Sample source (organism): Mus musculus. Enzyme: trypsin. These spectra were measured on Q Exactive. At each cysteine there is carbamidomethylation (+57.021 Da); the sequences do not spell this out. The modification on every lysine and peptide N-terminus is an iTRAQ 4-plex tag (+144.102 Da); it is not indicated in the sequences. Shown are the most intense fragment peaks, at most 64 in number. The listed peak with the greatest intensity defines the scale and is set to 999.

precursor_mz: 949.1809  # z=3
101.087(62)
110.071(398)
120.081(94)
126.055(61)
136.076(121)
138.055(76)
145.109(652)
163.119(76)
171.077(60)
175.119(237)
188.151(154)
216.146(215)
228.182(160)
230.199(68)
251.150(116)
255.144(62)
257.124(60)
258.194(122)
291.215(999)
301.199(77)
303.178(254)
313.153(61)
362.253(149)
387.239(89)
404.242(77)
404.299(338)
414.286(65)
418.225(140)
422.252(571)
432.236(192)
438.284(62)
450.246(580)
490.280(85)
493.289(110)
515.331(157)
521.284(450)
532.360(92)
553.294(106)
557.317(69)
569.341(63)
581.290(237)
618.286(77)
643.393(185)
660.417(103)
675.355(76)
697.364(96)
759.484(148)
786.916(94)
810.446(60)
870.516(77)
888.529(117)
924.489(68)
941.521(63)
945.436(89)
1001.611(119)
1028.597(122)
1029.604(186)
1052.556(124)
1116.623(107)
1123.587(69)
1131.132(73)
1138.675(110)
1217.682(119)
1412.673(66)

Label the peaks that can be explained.
291.215 (y1 +K), 404.299 (y2 +L), 532.360 (y3 +Q), 660.417 (y4 +Q), 759.484 (y5 +V), 888.529 (y6 +E), 1001.611 (y7 +L), 1138.675 (y8 +H), 216.146 (b1 +A), 303.178 (b2 +S), 450.246 (b3 +F), 521.284 (b4 +A), 515.331 (y3-NH3), 643.393 (y4-NH3), 870.516 (y6-H2O), 432.236 (b3-H2O), 188.151 (a1), 422.252 (a3), 493.289 (a4), 251.150 (internal HL), 257.124 (internal QQ), 110.071 (immonium H), 120.081 (immonium F), 145.109 (intact tag)

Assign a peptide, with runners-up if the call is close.
ASFAPM(ox)EDKLNQAHLEVQQLK
Confidence: confident, 99%

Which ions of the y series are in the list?
y1, y2, y3, y4, y5, y6, y7 and y8.

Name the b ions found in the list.
b1, b2, b3 and b4.